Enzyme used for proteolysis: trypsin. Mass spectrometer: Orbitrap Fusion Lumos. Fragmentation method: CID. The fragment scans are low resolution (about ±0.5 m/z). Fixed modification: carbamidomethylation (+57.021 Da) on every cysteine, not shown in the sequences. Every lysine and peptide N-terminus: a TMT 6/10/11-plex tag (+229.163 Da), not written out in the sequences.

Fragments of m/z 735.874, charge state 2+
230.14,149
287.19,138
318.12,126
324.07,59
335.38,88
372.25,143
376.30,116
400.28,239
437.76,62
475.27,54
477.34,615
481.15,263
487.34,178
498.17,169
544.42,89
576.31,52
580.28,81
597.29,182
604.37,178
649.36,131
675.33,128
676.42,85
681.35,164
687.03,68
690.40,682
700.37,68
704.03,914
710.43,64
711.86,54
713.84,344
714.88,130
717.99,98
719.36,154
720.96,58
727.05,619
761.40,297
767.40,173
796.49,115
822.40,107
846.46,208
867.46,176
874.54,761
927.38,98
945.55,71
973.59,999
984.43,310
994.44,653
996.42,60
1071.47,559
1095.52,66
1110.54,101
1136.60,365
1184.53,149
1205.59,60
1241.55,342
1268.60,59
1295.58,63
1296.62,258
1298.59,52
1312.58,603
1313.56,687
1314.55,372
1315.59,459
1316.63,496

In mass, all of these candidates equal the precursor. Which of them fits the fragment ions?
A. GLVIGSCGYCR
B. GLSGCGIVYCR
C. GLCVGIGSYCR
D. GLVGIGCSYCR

B, that is, GLSGCGIVYCR. A count of matched b and y ions gives 10 for A, 19 for B, 9 for C and 9 for D.

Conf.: almost certain
Peak assignments:
973.59,b8+
874.54,b7+
727.05,p-H2O++
1071.47,y9+
1136.60,b9+
984.43,y8+
761.40,b6+
481.15,y3-NH3+
1296.62,b10+
400.28,b2+
846.46,a7+
597.29,y4+
487.34,b3+
767.40,y6+
498.17,y3+
1184.53,y10+
372.25,a2+
287.19,b1+
318.12,y2-NH3+
927.38,y7+
544.42,b4+
580.28,y4-NH3+
945.55,a8+
710.43,y5+
1268.60,a10+